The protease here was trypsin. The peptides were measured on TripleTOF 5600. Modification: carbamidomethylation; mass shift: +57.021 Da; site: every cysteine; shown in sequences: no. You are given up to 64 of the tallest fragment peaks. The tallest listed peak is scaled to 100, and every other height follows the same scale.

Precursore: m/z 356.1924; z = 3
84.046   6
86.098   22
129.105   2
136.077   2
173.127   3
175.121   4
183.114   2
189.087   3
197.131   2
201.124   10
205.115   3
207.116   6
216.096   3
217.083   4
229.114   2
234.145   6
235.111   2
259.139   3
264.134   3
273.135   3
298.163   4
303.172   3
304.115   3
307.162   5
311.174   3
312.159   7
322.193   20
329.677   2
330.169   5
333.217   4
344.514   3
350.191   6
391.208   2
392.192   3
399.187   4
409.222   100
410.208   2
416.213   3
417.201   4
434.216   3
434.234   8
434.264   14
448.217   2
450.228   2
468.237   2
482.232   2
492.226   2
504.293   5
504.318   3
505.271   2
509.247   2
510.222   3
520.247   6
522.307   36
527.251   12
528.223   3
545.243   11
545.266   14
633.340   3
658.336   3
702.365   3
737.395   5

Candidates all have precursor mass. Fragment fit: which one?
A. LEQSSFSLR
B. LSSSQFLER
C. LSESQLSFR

LSESQLSFR, listed as C. Count the b and y ions that match: 3 for A, 2 for B and 11 for C.

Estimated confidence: 0.90
Fragment ions: 409.222 = y(3) | 522.307 = y(4) | 86.098 = Imm-L/I | 322.193 = y(2) | 545.266 = b(5) | 527.251 = b(5)-18 | 201.124 = b(2) | 312.159 = b(3)-18 | 207.116 = int. SF-28 | 350.191 = p-18(3+) | 84.046 = Imm-E-18 | 330.169 = b(3) | 737.395 = y(6) | 504.293 = y(4)-18 | 417.201 = b(4) | 399.187 = b(4)-18 | 217.083 = int. SE | 175.121 = y(1) | 173.127 = a(2) | 633.340 = y(5)-17 | 189.087 = int. SE-28 | 205.115 = y(3)(2+) | 392.192 = y(3)-17 | 658.336 = b(6) | 304.115 = int. SES | 391.208 = y(3)-18 | 183.114 = b(2)-18 | 468.237 = y(8)-18(2+) | 235.111 = int. SF